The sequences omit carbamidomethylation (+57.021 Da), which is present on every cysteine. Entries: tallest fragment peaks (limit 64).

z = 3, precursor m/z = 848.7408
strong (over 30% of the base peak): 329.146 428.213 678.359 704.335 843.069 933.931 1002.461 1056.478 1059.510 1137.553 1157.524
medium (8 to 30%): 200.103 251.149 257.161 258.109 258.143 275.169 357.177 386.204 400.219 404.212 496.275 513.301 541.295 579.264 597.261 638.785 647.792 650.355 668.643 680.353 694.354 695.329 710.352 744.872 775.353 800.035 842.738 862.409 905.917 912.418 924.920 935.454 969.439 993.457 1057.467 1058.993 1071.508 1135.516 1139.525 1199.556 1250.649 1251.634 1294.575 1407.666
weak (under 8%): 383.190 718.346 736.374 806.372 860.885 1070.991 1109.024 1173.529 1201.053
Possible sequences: {"AGAEVIHGSLSDIHTSGHGGQEEQK": 0.99}
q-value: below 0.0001
Source protein: Ribonuclease J (rnj, A0ABM5LVU7)
Protein's organism: Bacillus atrophaeus
Matched peaks: 200.103: b3, 251.149: IH internal, 257.161: y2-H2O, 258.109: QE internal, 258.143: y2-NH3, 275.169: y2, 329.146: b4, 357.177: GAEV internal, 386.204: y3-H2O, 400.219: a5, 404.212: y3, 428.213: b5, 513.301: a6, 541.295: b6, 579.264: y11++, 638.785: y12-H2O++, 647.792: y12++, 678.359: b7, 694.354: b14++, 695.329: y13-H2O++, 704.335: y13++, 718.346: y6, 744.872: b15++, 775.353: y7, 842.738: p-H2O+++, 843.069: p-NH3+++, 912.418: y8, 924.920: y18-H2O++, 933.931: y18++, 969.439: y9, 993.457: y19-H2O++, 1002.461: y19++, 1056.478: y10, 1058.993: y20++, 1070.991: b22++, 1135.516: b23++, 1137.553: b12, 1139.525: y11-H2O, 1157.524: y11, 1199.556: b24++, 1250.649: b13, 1294.575: y12, 1407.666: y13

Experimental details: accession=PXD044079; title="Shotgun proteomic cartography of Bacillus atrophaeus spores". Taxonomy: Bacillus atrophaeus ATCC 9372. Experimental condition: strain: ATCC 9372; material: spores; extract: SDS-PAGE single band, trypsin digest. Peptides were generated by digestion with trypsin. Data were collected on Q Exactive HF.